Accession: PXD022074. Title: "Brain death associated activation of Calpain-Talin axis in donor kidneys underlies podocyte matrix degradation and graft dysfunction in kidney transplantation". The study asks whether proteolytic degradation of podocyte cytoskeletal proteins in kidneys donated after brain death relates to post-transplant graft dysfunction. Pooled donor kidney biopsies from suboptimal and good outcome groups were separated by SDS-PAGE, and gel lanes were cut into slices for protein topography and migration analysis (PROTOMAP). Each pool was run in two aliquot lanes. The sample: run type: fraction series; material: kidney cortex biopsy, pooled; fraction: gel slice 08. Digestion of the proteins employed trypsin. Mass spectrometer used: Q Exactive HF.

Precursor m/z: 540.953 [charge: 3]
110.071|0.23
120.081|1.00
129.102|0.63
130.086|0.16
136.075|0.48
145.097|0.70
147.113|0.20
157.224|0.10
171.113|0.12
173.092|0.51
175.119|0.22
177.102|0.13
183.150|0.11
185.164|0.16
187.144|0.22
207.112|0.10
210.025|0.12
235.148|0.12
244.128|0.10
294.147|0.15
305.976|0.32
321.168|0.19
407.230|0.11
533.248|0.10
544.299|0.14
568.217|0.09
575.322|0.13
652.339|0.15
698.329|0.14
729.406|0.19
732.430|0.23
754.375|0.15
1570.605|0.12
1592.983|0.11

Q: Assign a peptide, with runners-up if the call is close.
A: IGFTGSTEVGKHIM(ox)K
Est. probability: 0.99

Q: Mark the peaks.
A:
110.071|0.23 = H immonium
120.081|1.00 = F immonium
129.102|0.63 = y(1)-H2O+
130.086|0.16 = y(1)-NH3+
136.075|0.48 = unknown
145.097|0.70 = unknown
147.113|0.20 = y(1)+
157.224|0.10 = unknown
171.113|0.12 = b(2)+
173.092|0.51 = unknown
175.119|0.22 = unknown
177.102|0.13 = unknown
183.150|0.11 = unknown
185.164|0.16 = unknown
187.144|0.22 = unknown
207.112|0.10 = unknown
210.025|0.12 = unknown
235.148|0.12 = unknown
244.128|0.10 = unknown
294.147|0.15 = y(2)+
305.976|0.32 = unknown
321.168|0.19 = unknown
407.230|0.11 = y(3)+
533.248|0.10 = unknown
544.299|0.14 = y(4)+
568.217|0.09 = unknown
575.322|0.13 = unknown
652.339|0.15 = y(12)++
698.329|0.14 = unknown
729.406|0.19 = y(6)+
732.430|0.23 = unknown
754.375|0.15 = y(14)++
1570.605|0.12 = unknown
1592.983|0.11 = unknown

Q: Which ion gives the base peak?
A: The ion observed at m/z 120.081 is F immonium. It represents the immonium ion of phenylalanine.

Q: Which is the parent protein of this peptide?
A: Cytosolic 10-formyltetrahydrofolate dehydrogenase (ALDH1L1, O75891), residues 646 to 660.

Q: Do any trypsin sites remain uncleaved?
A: missed=1; after K11.

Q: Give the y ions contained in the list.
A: y1, y2, y3, y4, y6, y12 and y14.